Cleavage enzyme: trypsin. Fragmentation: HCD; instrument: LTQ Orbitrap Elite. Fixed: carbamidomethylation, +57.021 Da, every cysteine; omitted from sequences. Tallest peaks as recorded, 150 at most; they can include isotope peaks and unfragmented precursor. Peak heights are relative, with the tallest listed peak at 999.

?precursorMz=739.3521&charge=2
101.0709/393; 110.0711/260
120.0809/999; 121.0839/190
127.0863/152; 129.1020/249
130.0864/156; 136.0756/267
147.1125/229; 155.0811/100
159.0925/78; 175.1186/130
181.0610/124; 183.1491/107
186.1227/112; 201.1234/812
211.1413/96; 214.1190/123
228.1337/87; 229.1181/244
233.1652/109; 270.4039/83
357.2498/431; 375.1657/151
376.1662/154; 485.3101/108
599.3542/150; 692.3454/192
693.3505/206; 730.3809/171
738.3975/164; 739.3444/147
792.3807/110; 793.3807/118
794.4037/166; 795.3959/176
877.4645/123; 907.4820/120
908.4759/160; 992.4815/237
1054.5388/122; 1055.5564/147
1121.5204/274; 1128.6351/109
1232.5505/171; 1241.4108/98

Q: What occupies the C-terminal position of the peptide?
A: K, that is, lysine.

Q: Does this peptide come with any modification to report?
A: No reportable modification.

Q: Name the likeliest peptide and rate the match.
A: DLQEDFMNGAPLK
Estimated confidence: very strong, 99%

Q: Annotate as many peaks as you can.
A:
| m/z | ion |
|---|---|
| 147.1125 | y(1) |
| 357.2498 | y(3) |
| 485.3101 | y(5) |
| 599.3542 | y(6) |
| 730.3809 | y(7) |
| 877.4645 | y(8) |
| 992.4815 | y(9) |
| 1121.5204 | y(10) |
| 229.1181 | b(2) |
| 129.1020 | y(1)-H2O |
| 130.0864 | y(1)-NH3 |
| 1232.5505 | y(11)-NH3 |
| 201.1234 | a(2) |
| 101.0709 | Q immonium |
| 120.0809 | F immonium |
| 121.0839 | F immonium isotope |

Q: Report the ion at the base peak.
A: Ion F immonium is the peak at m/z 120.0809: the immonium ion of phenylalanine.